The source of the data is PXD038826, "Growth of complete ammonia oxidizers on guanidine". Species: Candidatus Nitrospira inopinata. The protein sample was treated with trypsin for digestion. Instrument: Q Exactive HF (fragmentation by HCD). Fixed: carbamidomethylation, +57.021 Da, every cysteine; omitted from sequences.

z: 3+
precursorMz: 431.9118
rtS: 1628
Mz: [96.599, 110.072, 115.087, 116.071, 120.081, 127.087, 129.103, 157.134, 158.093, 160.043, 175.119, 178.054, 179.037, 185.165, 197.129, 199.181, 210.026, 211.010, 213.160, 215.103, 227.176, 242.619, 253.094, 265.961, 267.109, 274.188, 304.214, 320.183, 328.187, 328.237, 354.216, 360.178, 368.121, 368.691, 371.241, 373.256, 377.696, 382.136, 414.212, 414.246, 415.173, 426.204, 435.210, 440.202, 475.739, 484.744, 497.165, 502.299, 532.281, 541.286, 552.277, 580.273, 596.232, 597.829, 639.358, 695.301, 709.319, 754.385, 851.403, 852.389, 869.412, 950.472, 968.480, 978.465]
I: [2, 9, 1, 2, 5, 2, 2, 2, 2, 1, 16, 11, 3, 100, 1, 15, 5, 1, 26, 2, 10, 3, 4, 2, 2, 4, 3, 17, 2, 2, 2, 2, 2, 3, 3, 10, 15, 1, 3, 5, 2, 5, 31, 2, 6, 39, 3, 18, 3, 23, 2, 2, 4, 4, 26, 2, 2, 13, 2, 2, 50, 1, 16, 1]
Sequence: VLLVDDHEVVR
Confidence: 99%
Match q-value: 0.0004
From protein: Transcriptional regulatory protein DevR (DosR) (devR, A0A0S4KUR4)
Residues: 11-21
Annotation: 110.072: Imm-H, 158.093: y1-NH3, 175.119: y1, 185.165: a2, 199.181: int(LL-CO), 213.160: b2, 215.103: int(VD), 227.176: int(LL), 253.094: int(DH), 267.109: int(HE), 274.188: y2, 320.183: y5 2+, 328.187: int(LVD), 368.121: int(DDH), 368.691: y6-H2O 2+, 373.256: y3, 377.696: y6 2+, 382.136: int(DHE), 426.204: y7-H2O 2+, 435.210: y7 2+, 475.739: y8-H2O 2+, 484.744: y8 2+, 497.165: int(DDHE), 502.299: y4, 532.281: y9-H2O 2+, 541.286: y9 2+, 597.829: y10 2+, 639.358: y5, 754.385: y6, 851.403: y7-H2O, 852.389: y7-NH3, 869.412: y7, 950.472: y8-H2O, 968.480: y8